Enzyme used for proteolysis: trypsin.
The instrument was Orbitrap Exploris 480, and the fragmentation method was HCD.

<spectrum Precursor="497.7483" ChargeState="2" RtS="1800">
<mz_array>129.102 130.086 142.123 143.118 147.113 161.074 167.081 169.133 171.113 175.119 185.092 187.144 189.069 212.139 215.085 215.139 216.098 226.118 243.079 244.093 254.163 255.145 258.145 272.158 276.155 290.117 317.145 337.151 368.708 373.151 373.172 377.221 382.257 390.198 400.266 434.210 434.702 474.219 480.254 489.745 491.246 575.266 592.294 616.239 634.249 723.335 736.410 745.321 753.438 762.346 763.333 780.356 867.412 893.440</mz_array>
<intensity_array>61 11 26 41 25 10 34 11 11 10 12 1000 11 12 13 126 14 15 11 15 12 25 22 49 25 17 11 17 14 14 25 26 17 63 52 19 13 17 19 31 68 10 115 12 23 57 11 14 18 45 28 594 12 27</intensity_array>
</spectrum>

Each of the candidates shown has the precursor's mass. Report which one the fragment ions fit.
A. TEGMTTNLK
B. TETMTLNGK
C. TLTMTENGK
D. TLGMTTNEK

D, that is, TLGMTTNEK.

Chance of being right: 0.99
Peaks accounted for: y1 at 147.113, y2 at 276.155, y3 at 390.198, y4 at 491.246, y5 at 592.294, y6 at 723.335, y7 at 780.356, y8 at 893.440, b2 at 215.139, b3 at 272.158, y1-H2O at 129.102, y1-NH3 at 130.086, y2-H2O at 258.145, y3-NH3 at 373.172, y4-NH3 at 474.219, y5-NH3 at 575.266, y7-H2O at 762.346, y7-NH3 at 763.333, a2 at 187.144, int. LG-CO at 143.118, int. GM-CO at 161.074, int. LG at 171.113, int. GM at 189.069, int. TN at 216.098, int. NE at 244.093, int. GMT at 290.117, int. TTN at 317.145